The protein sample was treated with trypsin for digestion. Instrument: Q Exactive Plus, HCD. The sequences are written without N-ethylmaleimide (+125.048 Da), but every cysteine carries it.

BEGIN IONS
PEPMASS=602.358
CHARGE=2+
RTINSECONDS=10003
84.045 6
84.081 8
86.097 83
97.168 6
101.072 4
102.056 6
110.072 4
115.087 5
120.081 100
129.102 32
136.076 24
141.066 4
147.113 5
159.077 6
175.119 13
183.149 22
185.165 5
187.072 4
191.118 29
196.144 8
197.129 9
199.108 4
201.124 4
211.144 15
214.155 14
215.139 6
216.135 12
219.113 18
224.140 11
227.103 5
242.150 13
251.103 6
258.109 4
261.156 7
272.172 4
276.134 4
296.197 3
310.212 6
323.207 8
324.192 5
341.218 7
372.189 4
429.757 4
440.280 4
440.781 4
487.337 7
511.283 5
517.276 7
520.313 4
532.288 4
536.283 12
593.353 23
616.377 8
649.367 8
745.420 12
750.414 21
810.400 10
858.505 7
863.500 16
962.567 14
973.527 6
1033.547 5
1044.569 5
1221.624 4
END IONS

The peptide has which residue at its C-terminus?
The residue is lysine (K).

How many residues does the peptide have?
Number of residues: 10.

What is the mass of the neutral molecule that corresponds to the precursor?
By the relation M = (m/z − 1.00728) × 2, M is 1202.701 Da.

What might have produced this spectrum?
QLVITLFQNK
Confidence: confident, 99%

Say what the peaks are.
147.113 → y1 +K
261.156 → y2 +N
536.283 → y4 +FQ
649.367 → y5 +L
750.414 → y6 +T
863.500 → y7 +I
962.567 → y8 +V
242.150 → b2 +QL
341.218 → b3 +V
129.102 → y1-H2O
372.189 → y3-NH3
224.140 → b2-H2O
323.207 → b3-H2O
324.192 → b3-NH3
101.072 → a1
214.155 → a2
593.353 → p-H2O 2+
197.129 → int(IT-H2O)
215.139 → int(IT)
276.134 → int(FQ)
84.045 → imm. Q-NH3
84.081 → imm. K-NH3
86.097 → imm. L/I
120.081 → imm. F
Further peaks fit a co-eluting peptide: FAADYSKPESFDADLEEALKR/4 at m/z 601.29, with y1 175.119, b2 219.113, y4 487.337, y5 616.377, y6 745.420, y7 858.505, y8 973.527, y9 1044.569